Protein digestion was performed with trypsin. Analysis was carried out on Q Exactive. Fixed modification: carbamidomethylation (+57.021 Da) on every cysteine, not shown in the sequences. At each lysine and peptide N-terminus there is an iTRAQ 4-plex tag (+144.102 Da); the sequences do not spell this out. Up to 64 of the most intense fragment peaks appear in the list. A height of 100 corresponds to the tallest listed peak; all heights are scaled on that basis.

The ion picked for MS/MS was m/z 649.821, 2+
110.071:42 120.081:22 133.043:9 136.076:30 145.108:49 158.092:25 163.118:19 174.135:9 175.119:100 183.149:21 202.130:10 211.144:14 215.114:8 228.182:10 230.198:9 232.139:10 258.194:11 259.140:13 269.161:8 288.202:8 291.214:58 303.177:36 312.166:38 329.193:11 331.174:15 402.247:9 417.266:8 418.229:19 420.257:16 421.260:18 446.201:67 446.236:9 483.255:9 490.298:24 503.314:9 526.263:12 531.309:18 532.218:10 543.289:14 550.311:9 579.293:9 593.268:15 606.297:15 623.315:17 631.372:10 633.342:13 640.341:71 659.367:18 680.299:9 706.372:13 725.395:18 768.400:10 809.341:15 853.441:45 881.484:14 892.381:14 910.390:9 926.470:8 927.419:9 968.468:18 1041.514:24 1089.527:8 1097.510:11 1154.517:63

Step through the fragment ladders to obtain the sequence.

Since the precursor at m/z 649.821 has charge 2+, its neutral mass is 1297.627 Da.

We read the y series from the C-terminus, starting from water plus a proton (19.018):
y1 175.119: +156.101 = R
y ion 490.298: +315.179 = a gap (residues unknown)
y ion 706.372: +216.074 = a gap that may be D + T, or E + S (this step gives no order)
y ion 853.441: +147.069 = F
y ion 968.468: +115.027 = D
y ion 1097.510: +129.042 = E
Gap from the last y ion to MH+: 201.12 = G with the terminal +144.10

Reading from the N-terminal end, the b series starts at a proton (1.007):
b1 202.130: +201.123 = G with the terminal +144.10
b2 331.174: +129.044 = E
b3 446.201: +115.027 = D
b4 593.268: +147.067 = F
b5 680.299: +87.031 = S
b6 809.341: +129.042 = E
b7 910.390: +101.049 = T
End of the b ladder to MH+ - H2O: 370.23 = a gap (residues unknown)

b 910.390 plus y 175.119 differs from the neutral mass plus two protons by 214.13 = a gap that may be L/I + T (this step gives no order)

That gives GEDFSET[214.13 Da]R; these steps do not settle the rest.

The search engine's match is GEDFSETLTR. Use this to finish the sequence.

- LT: calculated 214.132, observed 214.13
Total: 1297.627 Da calculated, 1297.627 Da from the precursor.

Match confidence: very strong, 99%
Ion assignments: 175.119 is y1, 490.298 is y4, 706.372 is y6, 853.441 is y7, 968.468 is y8, 1097.510 is y9, 202.130 is b1, 331.174 is b2, 446.201 is b3, 593.268 is b4, 680.299 is b5, 809.341 is b6, 910.390 is b7, 158.092 is y1-NH3, 259.140 is y2-NH3, 892.381 is b7-H2O, 174.135 is a1, 303.177 is a2, 120.081 is imm(F), 145.108 is whole tag